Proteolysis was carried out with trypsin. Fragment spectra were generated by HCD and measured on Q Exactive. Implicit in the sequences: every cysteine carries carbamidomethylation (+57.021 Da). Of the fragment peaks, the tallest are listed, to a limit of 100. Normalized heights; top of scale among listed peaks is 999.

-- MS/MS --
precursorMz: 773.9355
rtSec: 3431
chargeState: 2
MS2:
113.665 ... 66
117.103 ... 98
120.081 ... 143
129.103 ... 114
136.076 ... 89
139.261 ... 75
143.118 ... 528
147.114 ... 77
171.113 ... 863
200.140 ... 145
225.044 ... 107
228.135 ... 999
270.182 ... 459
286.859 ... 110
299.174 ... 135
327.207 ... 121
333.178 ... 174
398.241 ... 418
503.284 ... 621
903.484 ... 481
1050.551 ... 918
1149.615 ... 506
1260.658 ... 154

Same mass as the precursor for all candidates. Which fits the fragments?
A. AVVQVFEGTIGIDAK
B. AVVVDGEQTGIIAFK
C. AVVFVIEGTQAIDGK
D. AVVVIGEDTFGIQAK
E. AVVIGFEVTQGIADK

Candidate A. Ion matches (b and y): 9 for A, 3 for B, 4 for C, 3 for D and 5 for E.

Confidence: 99%
Fragment matches: 228.135 [int. VQ]; 1050.551 [y10]; 171.113 [b2]; 503.284 [y5]; 143.118 [a2]; 1149.615 [y11]; 903.484 [y9]; 270.182 [b3]; 398.241 [b4]; 333.178 [y3]; 1260.658 [y12-NH3]; 200.140 [y2-H2O]; 120.081 [F immonium]; 129.103 [y1-H2O]; 147.114 [y1]